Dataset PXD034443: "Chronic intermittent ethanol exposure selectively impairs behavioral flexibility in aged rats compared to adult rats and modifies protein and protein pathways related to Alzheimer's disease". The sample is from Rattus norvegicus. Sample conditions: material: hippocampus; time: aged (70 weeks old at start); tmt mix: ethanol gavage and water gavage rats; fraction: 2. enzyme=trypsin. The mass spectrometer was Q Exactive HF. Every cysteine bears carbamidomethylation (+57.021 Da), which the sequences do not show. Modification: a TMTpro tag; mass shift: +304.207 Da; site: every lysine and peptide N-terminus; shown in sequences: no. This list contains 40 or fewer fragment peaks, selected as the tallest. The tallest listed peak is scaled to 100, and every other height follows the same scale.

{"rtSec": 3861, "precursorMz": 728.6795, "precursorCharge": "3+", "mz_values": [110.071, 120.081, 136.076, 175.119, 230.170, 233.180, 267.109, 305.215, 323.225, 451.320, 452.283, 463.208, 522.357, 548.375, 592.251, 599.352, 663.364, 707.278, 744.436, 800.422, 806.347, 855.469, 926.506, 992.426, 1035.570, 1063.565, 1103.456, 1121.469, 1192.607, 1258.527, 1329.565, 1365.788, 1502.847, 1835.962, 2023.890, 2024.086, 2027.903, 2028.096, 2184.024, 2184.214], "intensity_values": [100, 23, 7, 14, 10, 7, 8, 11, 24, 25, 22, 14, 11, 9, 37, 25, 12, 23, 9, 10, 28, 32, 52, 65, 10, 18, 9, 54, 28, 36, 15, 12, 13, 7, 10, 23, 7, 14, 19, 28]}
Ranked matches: {"FFQQAHEWVDEGCAR": "firm, 99%"}
Modifications: only the fixed ones
Formula: C91[13C]7H139N25[15N]2O28S
Error: -0.6 ppm
Neutral mass: 2183.017 Da
Residues whose order the peaks leave open: G12-A14
Peak identities: 110.07 Imm-H | 120.08 Imm-F | 175.12 y1 | 267.11 HE internal | 305.22 tag ion | 452.28 b1 | 463.21 y4 | 592.25 y5 | 599.35 b2 | 707.28 y6 | 806.35 y7 | 855.47 b4 | 926.51 b5 | 992.43 y8 | 1035.57 a6 | 1063.57 b6 | 1103.46 y9-H2O | 1121.47 y9 | 1192.61 b7 | 1258.53 y10 | 1329.57 y11 | 2184.02 prec